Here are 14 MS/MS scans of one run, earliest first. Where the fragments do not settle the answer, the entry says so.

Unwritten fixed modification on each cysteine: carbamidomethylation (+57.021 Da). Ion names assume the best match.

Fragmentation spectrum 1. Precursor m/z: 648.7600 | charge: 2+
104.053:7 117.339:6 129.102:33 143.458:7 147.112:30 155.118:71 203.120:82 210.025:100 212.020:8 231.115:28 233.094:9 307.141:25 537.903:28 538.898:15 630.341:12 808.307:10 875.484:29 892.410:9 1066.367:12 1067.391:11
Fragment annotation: {"y_1 +K": 147.112, "y_2 +C": 307.141, "y_6": 808.307, "b_2 +VM": 231.115, "y_1-H2O": 129.102, "a_2": 203.120, "imm. M": 104.053}
Candidates:
- VMEEEEQDCK [good, 90%]
Mods: only the fixed ones | Formula: C50H81N13O23S2 | Error: +3.5 ppm | Species: Saccharomyces cerevisiae | Residues the ladder does not order: V1-M2, E5-D8

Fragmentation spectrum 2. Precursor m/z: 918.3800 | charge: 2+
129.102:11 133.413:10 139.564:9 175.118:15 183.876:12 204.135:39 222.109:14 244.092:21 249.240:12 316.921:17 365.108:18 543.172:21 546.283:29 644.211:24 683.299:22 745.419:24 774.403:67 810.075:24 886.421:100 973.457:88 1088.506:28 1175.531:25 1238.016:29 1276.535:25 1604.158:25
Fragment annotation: {"y_2 +GK": 204.135, "y_5 +DQV": 546.283, "y_8 +PQD": 886.421, "y_9 +S": 973.457, "y_10 +D": 1088.506, "y_11 +S": 1175.531, "b_2 +QD": 244.092, "y_1-H2O": 129.102, "b_5-NH3": 543.172, "b_6-NH3": 644.211, "int PQDDQV": 683.299}
Candidates:
- QDSNDTSDSPQDDQVGK [good, 90%]
Mods: none | Formula: C70H110N22O36 | Error: +0.1 ppm | Species: Saccharomyces cerevisiae | Residues the ladder does not order: Q1-D2, S3-T6, P10-D12, D13-V15, G16-K17

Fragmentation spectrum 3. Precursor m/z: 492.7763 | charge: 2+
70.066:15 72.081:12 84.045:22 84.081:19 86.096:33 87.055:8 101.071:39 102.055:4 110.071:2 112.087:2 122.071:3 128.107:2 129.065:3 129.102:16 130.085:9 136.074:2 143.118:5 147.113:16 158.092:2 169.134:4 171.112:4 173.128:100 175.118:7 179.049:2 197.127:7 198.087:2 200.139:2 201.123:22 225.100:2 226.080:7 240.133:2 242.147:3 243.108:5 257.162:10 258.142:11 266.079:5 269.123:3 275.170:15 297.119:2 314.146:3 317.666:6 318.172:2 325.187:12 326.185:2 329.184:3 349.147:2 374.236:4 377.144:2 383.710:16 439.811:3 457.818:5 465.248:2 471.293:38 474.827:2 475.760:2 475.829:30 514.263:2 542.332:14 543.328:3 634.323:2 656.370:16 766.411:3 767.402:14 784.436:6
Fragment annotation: {"y_1 +K": 147.113, "y_2 +Q": 275.170, "y_3 +V": 374.236, "y_4 +P": 471.293, "y_5 +A": 542.332, "y_6 +N": 656.370, "y_7 +Q": 784.436, "b_2 +SL": 201.123, "b_3 +Q": 329.184, "b_5 +NA": 514.263, "y_1-H2O": 129.102, "y_1-NH3": 130.085, "y_2-H2O": 257.162, "y_2-NH3": 258.142, "y_7-NH3": 767.402, "a_2": 173.128, "int PV-CO": 169.134, "int PV": 197.127, "int QN": 243.108, "int QNA": 314.146, "int PVQ": 325.187, "imm. P": 70.066, "imm. V": 72.081, "imm. Q-NH3": 84.045, "imm. K-NH3": 84.081, "imm. L/I": 86.096, "imm. N": 87.055, "imm. Q": 101.071}
Candidates:
- SLQNAPVQK [firm, 99%]
Mods: none | Formula: C42H73N13O14 | Error: -2.0 ppm | Species: Saccharomyces cerevisiae | Residues the ladder does not order: S1-L2

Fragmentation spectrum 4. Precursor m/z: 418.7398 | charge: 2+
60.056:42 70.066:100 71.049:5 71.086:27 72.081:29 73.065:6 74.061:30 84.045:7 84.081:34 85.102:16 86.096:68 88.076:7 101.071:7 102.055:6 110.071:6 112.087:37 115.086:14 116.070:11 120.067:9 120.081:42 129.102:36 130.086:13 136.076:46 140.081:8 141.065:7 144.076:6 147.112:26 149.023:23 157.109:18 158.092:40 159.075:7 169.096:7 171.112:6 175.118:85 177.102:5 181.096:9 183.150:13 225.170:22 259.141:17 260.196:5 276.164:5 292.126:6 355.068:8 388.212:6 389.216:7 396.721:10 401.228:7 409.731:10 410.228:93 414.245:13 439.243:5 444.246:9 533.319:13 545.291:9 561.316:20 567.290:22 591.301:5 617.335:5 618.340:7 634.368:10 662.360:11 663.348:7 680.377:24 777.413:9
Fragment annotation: {"y_1 +R": 175.118, "y_2 +T": 276.164, "y_5 +GSF": 567.290, "y_6 +L": 680.377, "b_4": 414.245, "b_5 +F": 561.316, "b_6 +T": 662.360, "y_1-H2O": 157.109, "y_1-NH3": 158.092, "y_2-NH3": 259.141, "y_6-NH3": 663.348, "a_5": 533.319, "a_6": 634.368, "parent-H2O²⁺": 409.731, "parent-NH3²⁺": 410.228, "int GSF": 292.126, "imm. T": 74.061, "imm. L/I": 86.096, "imm. R-NH3": 112.087, "imm. F": 120.081}
Candidates:
- RLGSFTR [firm, 99%]
Mods: none | Formula: C36H61N13O10 | Error: -1.7 ppm | Residues the ladder does not order: G3-S4

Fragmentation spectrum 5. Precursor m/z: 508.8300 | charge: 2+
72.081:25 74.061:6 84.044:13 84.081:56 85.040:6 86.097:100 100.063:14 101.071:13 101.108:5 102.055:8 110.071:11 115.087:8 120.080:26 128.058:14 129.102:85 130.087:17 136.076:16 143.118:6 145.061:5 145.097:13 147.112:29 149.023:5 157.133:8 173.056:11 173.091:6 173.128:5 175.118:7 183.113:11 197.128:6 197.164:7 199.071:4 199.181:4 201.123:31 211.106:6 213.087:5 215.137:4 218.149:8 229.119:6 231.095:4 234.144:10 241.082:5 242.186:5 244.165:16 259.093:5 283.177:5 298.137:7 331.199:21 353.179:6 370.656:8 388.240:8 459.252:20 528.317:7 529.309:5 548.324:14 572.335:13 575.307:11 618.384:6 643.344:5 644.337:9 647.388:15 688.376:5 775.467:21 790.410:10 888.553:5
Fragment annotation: {"y_1 +R": 175.118, "y_4 +YLP": 548.324, "y_5 +V": 647.388, "y_6 +K": 775.467, "y_6²⁺": 388.240, "y_7 +I": 888.553, "b_2 +KI": 242.186, "a_1": 101.108, "imm. V": 72.081, "imm. K-NH3": 84.081, "imm. L/I": 86.097, "imm. Y": 136.076}
Candidates:
- KIKVYLPR [good, 90%]
Mods: none | Formula: C49H85N13O10 | Error: -8.6 ppm | Species: Gallus gallus | Residues the ladder does not order: Y5-P7

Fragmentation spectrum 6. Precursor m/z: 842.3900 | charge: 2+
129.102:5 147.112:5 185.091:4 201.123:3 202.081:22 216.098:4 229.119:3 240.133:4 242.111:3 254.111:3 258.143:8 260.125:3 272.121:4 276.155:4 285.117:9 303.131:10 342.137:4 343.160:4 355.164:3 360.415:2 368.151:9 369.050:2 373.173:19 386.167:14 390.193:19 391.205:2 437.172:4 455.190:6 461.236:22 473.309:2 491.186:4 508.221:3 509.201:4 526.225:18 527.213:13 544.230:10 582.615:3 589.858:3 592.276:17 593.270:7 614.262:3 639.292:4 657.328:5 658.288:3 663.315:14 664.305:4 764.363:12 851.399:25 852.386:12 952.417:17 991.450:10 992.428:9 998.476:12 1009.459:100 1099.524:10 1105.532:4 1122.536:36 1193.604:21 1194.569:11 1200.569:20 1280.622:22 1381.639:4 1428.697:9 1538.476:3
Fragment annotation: {"y_1 +K": 147.112, "y_2 +E": 276.155, "y_3 +N": 390.193, "y_4 +A": 461.236, "y_5 +M": 592.276, "y_6 +A": 663.315, "y_7 +T": 764.363, "y_8 +S": 851.399, "y_10 +GT": 1009.459, "y_11 +L": 1122.536, "y_12 +A": 1193.604, "y_13 +S": 1280.622, "y_14 +T": 1381.639, "b_2 +SN": 202.081, "b_3 +T": 303.131, "y_1-H2O": 129.102, "y_2-H2O": 258.143, "y_3-NH3": 373.173, "y_10-H2O": 991.450, "y_10-NH3": 992.428, "y_11-NH3": 1105.532, "b_3-H2O": 285.117, "b_4-H2O": 386.167, "b_6-H2O": 544.230, "b_7-H2O": 657.328, "int NT": 216.098, "int TSA-H2O": 242.111, "int TSA": 260.125}
Candidates:
- SNTTSALGTSTAMANEK [good, 90%]
Mods: none | Formula: C66H114N20O29S | Error: -7.5 ppm | Species: Saccharomyces cerevisiae | Residues the ladder does not order: S1-N2, G8-T9

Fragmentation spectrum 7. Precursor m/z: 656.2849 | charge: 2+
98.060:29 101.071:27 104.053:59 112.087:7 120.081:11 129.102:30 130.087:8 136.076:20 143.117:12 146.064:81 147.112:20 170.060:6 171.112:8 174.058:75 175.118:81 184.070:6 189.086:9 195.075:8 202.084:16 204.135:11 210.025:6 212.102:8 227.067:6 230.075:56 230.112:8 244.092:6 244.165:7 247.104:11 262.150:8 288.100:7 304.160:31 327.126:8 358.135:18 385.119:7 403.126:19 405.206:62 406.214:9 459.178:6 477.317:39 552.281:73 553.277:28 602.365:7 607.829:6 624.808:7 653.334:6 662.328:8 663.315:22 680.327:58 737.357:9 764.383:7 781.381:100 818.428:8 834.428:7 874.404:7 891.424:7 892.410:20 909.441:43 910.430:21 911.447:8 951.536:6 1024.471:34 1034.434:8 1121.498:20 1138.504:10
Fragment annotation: {"y_1 +R": 175.118, "y_2 +E": 304.160, "y_3 +T": 405.206, "y_4 +F": 552.281, "y_5 +Q": 680.327, "y_6 +T": 781.381, "y_7 +Q": 909.441, "y_8 +D": 1024.471, "y_9 +N": 1138.504, "b_1 +[+42.0106]-M": 174.058, "b_2 +N": 288.100, "b_3 +D": 403.126, "y_5-H2O": 662.328, "y_5-NH3": 663.315, "y_7-H2O": 891.424, "y_7-NH3": 892.410, "y_9-NH3": 1121.498, "b_3-H2O": 385.119, "a_1": 146.064, "int QT-H2O": 212.102, "int ND": 230.075, "int QT": 230.112, "int DQ": 244.092, "int NDQ": 358.135, "int NDQT": 459.178, "imm. Q": 101.071, "imm. M": 104.053, "imm. R-NH3": 112.087, "imm. F": 120.081}
Candidates:
- [+42.0106]-MNDQTQFTER [firm, 99%]
Mods: acetylation on the N-terminus | Formula: C53H82N16O21S | Error: -0.7 ppm | Species: Saccharomyces cerevisiae | Residues the ladder does not order: none

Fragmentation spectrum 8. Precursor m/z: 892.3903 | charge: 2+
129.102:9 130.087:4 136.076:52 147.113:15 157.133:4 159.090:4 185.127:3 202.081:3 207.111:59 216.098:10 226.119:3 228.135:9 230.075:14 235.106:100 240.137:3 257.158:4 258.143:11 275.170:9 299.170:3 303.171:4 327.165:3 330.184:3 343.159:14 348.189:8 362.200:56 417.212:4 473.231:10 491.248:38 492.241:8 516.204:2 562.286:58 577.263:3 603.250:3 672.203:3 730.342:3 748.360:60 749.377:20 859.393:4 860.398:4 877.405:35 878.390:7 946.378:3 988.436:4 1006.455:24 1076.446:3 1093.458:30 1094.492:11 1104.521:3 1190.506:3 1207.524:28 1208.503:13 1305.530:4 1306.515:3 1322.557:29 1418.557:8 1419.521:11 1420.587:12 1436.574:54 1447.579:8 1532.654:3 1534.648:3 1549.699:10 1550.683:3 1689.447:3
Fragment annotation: {"y_1 +K": 147.113, "y_2 +Q": 275.170, "y_3 +S": 362.200, "y_4 +E": 491.248, "y_5 +A": 562.286, "y_6 +W": 748.360, "y_7 +E": 877.405, "y_8 +E": 1006.455, "y_9 +S": 1093.458, "y_10 +N": 1207.524, "y_11 +D": 1322.557, "y_12 +N": 1436.574, "y_13 +I": 1549.699, "b_2 +YA": 235.106, "b_3 +I": 348.189, "b_5 +ND": 577.263, "y_1-H2O": 129.102, "y_1-NH3": 130.087, "y_2-NH3": 258.143, "y_4-H2O": 473.231, "y_6-H2O": 730.342, "y_7-H2O": 859.393, "y_8-H2O": 988.436, "y_9-NH3": 1076.446, "y_10-NH3": 1190.506, "y_11-NH3": 1305.530, "y_12-H2O": 1418.557, "y_13-NH3": 1532.654, "b_3-H2O": 330.184, "a_2": 207.111, "int AI-CO": 157.133, "int AI": 185.127, "int NS": 202.081, "int SQ": 216.098, "int IN": 228.135, "int ND": 230.075, "int AIN": 299.170, "int IND": 343.159, "int EEWA": 516.204, "imm. Y": 136.076, "imm. W": 159.090, "y_7-H2O M+1": 860.398}
Candidates:
- YAINDNSEEWAESQK [firm, 99%]
Mods: none | Formula: C76H110N20O30 | Error: -2.0 ppm | Species: Saccharomyces cerevisiae | Residues the ladder does not order: Y1-A2

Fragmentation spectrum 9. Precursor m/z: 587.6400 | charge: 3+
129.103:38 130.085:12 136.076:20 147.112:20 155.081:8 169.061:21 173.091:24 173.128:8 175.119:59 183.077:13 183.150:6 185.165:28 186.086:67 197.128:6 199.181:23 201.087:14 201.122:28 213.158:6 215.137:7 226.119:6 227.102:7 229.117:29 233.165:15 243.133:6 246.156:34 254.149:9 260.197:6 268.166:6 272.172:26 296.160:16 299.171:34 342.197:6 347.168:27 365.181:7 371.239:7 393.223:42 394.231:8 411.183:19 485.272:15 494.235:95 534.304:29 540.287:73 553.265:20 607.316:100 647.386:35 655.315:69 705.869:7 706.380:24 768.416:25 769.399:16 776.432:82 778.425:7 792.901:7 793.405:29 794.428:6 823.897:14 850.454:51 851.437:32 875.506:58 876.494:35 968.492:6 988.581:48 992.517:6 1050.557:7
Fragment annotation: {"y_1 +R": 175.119, "y_3 +GD": 347.168, "y_4 +F": 494.235, "y_5 +I": 607.316, "y_6 +V": 706.380, "y_7 +S": 793.405, "y_8 +G": 850.454, "y_10 +SL": 1050.557, "b_2 +VE": 229.117, "b_4 +KQ": 485.272, "b_9": 968.492, "a_2": 201.122}
Candidates:
- VEKQPESLGSVIFGDR [firm, 99%]
Mods: none | Formula: C77H125N21O26 | Error: -7.0 ppm | Residues the ladder does not order: V1-E2, K3-Q4, P5-E6, S7-L8, G14-D15

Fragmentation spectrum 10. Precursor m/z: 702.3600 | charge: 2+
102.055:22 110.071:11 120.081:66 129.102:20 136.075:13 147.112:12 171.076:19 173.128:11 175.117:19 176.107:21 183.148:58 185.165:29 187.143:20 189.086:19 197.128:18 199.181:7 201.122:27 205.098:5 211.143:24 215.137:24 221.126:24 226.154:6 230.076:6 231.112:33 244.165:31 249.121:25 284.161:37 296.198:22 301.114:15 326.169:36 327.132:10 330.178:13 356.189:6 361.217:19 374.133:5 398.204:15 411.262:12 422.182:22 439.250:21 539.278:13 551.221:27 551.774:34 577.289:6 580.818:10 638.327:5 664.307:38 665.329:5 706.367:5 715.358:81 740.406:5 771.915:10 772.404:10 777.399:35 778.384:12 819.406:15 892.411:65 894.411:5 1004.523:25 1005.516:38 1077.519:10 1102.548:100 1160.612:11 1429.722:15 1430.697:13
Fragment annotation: {"y_1 +R": 175.117, "y_3 +SC": 422.182, "y_4 +E": 551.221, "y_5 +L": 664.307, "y_6 +L": 777.399, "y_7 +D": 892.411, "y_8 +I": 1005.516, "y_9 +P": 1102.548, "y_9²⁺": 551.774, "b_2 +ST": 189.086, "b_7": 740.406, "b_2-H2O": 171.076, "b_3-H2O": 284.161, "int PID": 326.169, "int LPID": 439.250, "imm. E": 102.055}
Candidates:
- STLPIDLLESCR [firm, 99%]
Mods: only the fixed ones | Formula: C59H102N16O21S | Error: -5.1 ppm | Species: Saccharomyces cerevisiae | Residues the ladder does not order: S1-T2, S10-C11

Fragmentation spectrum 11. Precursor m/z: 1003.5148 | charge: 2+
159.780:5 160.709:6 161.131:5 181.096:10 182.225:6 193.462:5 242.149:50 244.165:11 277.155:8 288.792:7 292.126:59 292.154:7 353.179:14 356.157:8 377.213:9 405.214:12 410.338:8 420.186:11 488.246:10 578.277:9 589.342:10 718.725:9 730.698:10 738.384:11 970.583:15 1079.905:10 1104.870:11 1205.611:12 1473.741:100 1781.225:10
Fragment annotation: {"y_2 +PK": 244.165, "y_5 +LTM": 589.342, "y_14": 1473.741, "b_3 +AGI": 242.149, "b_4 +Y": 405.214, "int IY": 277.155, "int YQ": 292.126, "int PNGS": 356.157}
Candidates:
- AGIYQPNGSSIDTLLTMPK [good, 90%]
Mods: none | Formula: C88H144N22O29S | Error: -2.0 ppm | Species: Saccharomyces cerevisiae | Residues the ladder does not order: A1-I3, P6-L14, L15-M17, P18-K19

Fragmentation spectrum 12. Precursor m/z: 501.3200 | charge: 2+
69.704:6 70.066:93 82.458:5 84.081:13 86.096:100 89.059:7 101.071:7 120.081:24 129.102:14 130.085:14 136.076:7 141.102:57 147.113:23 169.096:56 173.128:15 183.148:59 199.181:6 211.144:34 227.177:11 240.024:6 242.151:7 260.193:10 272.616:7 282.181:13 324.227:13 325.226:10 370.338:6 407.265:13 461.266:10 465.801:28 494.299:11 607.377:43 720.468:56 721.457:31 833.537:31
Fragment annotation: {"y_1 +K": 147.113, "y_2 +L": 260.193, "y_3 +F": 407.265, "y_4 +S": 494.299, "y_5 +I": 607.377, "y_6 +L": 720.468, "y_7 +L": 833.537, "y_8²⁺ +P": 465.801, "b_2 +AP": 169.096, "b_3 +L": 282.181, "y_1-H2O": 129.102, "y_1-NH3": 130.085, "a_2": 141.102, "int PL-CO": 183.148, "int PL": 211.144, "int PLL": 324.227, "imm. P": 70.066, "imm. K-NH3": 84.081, "imm. L/I": 86.096, "imm. F": 120.081}
Candidates:
- APLLISFLK [firm, 99%]
Mods: none | Formula: C50H84N10O11 | Error: -6.6 ppm | Species: Saccharomyces cerevisiae | Residues the ladder does not order: none

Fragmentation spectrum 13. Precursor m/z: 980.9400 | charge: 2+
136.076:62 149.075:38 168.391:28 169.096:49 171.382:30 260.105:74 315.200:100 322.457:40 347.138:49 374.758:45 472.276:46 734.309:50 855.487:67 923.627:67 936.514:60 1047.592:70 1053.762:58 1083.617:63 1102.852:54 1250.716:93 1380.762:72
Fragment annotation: {"b_2 +MQ": 260.105, "b_3 +S": 347.138, "imm. Y": 136.076}
Candidates:
- MQSIAVEMFEEYANGNK [tentative, 60%]

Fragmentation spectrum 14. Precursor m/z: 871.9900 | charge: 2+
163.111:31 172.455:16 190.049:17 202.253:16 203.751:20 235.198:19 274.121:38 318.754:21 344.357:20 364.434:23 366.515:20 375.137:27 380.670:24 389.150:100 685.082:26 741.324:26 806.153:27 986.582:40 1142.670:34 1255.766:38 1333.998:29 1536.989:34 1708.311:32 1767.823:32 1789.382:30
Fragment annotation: {"y_9": 986.582, "y_11 +GV": 1142.670, "y_12 +L": 1255.766, "b_2 +LC": 274.121, "b_3 +D": 389.150}
Candidates:
- LCDVLGVGLLTVQDIK [good, 90%]
Mods: only the fixed ones | Formula: C77H135N19O24S | Error: +0.4 ppm | Species: Saccharomyces cerevisiae | Residues the ladder does not order: L1-C2, G6-V7, G8-K16

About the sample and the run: Sample species: Saccharomyces cerevisiae. The sample: strain: S288c (ATCC 204508); material: tryptic digest of whole cells with spiked-in protein digests; spike-in mixture: sample 1. The sample was digested using trypsin. Run on Q Exactive, fragmented with HCD.